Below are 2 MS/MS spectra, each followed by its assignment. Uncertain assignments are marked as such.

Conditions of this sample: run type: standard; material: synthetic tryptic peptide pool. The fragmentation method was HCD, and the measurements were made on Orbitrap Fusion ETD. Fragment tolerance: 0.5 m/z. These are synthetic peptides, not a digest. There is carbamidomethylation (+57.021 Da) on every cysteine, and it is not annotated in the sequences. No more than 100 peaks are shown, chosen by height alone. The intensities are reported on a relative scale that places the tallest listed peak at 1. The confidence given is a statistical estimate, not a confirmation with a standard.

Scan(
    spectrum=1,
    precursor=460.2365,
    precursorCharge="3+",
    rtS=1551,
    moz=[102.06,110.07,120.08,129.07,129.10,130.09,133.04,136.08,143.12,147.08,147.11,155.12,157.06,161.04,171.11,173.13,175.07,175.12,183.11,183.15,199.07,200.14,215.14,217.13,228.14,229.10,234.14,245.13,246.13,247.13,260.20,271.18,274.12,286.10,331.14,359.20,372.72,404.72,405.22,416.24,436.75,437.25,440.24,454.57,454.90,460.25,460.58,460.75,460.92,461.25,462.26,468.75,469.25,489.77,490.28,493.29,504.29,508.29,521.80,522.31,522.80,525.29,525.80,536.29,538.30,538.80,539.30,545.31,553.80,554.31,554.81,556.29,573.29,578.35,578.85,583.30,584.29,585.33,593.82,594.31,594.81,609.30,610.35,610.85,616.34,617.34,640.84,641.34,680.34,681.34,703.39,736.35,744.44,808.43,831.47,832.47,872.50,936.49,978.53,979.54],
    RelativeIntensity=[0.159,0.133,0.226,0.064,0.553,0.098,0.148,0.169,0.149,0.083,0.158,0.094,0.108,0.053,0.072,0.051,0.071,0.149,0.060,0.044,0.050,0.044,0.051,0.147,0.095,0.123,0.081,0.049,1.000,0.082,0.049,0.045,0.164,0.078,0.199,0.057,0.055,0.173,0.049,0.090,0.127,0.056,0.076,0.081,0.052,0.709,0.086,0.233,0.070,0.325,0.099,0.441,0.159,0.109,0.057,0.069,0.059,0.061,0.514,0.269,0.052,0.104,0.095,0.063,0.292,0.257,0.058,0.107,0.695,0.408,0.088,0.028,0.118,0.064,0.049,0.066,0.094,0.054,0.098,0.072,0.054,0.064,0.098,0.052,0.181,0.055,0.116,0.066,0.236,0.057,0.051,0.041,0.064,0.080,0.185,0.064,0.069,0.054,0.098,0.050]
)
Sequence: NRGAGGFGGGGGTRR picked at isotope +2 (0.99)
Monoisotopic mass: 1375.6817 Da
What each peak is:
120.08: F immonium
136.08: b2 2+
157.06: y1-H2O
175.12: y1
271.18: b2
416.24: b10 2+
489.77: y11 2+
525.29: y12 2+
553.80: y13 2+
831.47: b10
832.47: b10 M+1
978.53: y11
979.54: y11 M+1

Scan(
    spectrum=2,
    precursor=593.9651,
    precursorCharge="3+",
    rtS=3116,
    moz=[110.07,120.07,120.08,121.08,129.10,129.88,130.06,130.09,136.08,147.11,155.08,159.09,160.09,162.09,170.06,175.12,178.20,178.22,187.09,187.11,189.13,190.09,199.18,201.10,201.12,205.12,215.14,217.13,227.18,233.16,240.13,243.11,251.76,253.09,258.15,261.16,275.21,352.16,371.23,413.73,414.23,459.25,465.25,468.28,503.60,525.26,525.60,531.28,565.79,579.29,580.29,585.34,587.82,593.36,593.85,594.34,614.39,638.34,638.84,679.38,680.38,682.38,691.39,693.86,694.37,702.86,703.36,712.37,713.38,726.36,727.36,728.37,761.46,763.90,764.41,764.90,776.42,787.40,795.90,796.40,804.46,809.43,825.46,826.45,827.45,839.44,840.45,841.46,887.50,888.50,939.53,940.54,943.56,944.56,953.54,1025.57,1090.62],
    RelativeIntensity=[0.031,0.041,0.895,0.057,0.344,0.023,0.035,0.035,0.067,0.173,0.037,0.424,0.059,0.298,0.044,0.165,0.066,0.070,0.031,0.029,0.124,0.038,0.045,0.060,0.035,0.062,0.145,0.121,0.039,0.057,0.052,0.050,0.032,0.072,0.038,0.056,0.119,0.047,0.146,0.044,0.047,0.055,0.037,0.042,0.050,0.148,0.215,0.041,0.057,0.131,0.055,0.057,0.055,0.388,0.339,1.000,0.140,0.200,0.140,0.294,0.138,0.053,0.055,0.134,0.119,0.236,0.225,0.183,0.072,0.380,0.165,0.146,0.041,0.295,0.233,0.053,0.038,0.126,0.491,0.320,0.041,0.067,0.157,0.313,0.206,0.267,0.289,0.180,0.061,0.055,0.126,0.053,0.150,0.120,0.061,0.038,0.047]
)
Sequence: AVASSCSYLHEASLKR picked at isotope +1 (0.40); or another sequence or form (0.60)
What each peak is:
110.07: H immonium
136.08: Y immonium
175.12: y1
413.73: b8 2+
638.84: b12 2+
703.36: y6
726.36: y12 2+
826.45: b8
827.45: b8 M+1
840.45: y7
841.46: y7 M+1
939.53: b9
940.54: b9 M+1
953.54: y8